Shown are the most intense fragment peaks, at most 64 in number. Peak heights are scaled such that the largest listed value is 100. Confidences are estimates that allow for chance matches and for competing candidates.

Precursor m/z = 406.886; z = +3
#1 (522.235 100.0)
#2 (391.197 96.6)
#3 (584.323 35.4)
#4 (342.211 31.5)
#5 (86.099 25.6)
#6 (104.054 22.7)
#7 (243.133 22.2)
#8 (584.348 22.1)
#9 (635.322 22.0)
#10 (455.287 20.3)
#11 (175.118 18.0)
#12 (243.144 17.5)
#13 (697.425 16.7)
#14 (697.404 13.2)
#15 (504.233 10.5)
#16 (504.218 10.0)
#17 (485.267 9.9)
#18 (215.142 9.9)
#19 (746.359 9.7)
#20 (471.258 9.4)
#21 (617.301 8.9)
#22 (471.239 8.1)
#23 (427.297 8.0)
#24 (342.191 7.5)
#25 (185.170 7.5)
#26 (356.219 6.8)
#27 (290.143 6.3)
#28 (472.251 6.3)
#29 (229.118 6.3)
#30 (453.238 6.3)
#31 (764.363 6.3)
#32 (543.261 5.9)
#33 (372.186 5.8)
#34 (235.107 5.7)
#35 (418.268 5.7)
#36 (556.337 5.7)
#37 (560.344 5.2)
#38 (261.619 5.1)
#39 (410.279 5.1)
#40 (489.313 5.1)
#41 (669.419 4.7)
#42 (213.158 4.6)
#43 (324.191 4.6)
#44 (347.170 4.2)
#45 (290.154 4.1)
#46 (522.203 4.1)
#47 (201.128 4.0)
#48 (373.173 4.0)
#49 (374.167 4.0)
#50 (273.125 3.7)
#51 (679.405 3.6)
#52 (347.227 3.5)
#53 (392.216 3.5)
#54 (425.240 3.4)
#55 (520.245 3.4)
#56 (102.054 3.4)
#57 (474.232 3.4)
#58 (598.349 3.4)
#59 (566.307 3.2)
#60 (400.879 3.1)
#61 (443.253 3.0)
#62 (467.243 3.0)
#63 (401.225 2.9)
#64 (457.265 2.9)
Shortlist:
* IEVIEIMTDR [0.99]
Calculated monoisotopic mass: 1217.6326 Da | Share of listed intensity explained: 65% | Bond coverage: 7 of 9 | Observed mass: 1217.636 Da | Residues whose order the peaks leave open: I1-E2, V3-I4
Labelled peaks:
  86.099 immonium L/I
  102.054 immonium E
  104.054 immonium M
  175.118 y1
  213.158 VI internal
  215.142 a2
  229.118 EV internal
  243.133 b2
  261.619 y4^2
  290.143 y2
  324.191 b3-18
  356.219 IEI internal
  374.167 y3-17
  391.197 y3
  400.879 p-18^3
  455.287 b4
  504.218 y4-18
  522.235 y4
  556.337 a5
  584.323 b5
  617.301 y5-18
  635.322 y5
  669.419 a6
  679.405 b6-18
  697.404 b6
  746.359 y6-18
  764.363 y6

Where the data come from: The biological source of the sample is Homo sapiens. Peptides were generated by digestion with trypsin. The data come from TripleTOF 5600.